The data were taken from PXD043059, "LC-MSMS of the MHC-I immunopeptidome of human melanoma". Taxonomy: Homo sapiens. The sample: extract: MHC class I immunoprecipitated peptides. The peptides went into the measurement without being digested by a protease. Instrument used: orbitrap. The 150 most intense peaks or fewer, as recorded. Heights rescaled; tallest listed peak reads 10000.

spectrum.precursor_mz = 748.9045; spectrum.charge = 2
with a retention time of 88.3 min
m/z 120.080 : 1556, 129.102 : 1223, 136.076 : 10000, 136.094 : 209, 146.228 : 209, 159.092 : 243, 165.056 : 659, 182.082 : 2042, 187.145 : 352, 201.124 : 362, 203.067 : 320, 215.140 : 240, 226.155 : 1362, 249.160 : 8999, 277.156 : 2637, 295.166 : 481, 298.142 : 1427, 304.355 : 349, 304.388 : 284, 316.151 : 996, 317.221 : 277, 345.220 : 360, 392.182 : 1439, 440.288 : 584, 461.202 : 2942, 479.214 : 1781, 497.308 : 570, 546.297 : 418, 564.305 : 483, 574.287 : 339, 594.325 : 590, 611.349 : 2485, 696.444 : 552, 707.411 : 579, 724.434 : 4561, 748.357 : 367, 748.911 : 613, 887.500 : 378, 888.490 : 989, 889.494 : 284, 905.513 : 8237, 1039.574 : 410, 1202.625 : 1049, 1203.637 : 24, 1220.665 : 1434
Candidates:
1. YIDSIPKTLGNLY | 0.98
Molecular formula: C70H109N15O21 | Monoisotopic mass: 1495.7922 Da | Precursor mass error: +1.5 ppm | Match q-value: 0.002 | Organism: Homo sapiens | Neutral mass: 1495.794 Da | Order not shown by the fragments: Y1-I2, P6-N11
Peak labels: 182.082 is y1, 295.166 is y2, 905.513 is y8, 1220.665 is y11, 277.156 is b2, 392.182 is b3, 479.214 is b4, 887.500 is y8-H2O, 888.490 is y8-NH3, 461.202 is b4-H2O, 574.287 is b5-H2O, 249.160 is a2, 748.911 is parent++, 187.145 is TL-CO internal, 201.124 is SI internal, 203.067 is DS internal, 215.140 is TL internal, 226.155 is PK internal, 298.142 is IDS-H2O internal, 316.151 is IDS internal, 440.288 is IPKT internal, 497.308 is PKTLG internal, 611.349 is PKTLGN internal, 136.076 is immonium Y, 889.494 is y8-NH3 isotope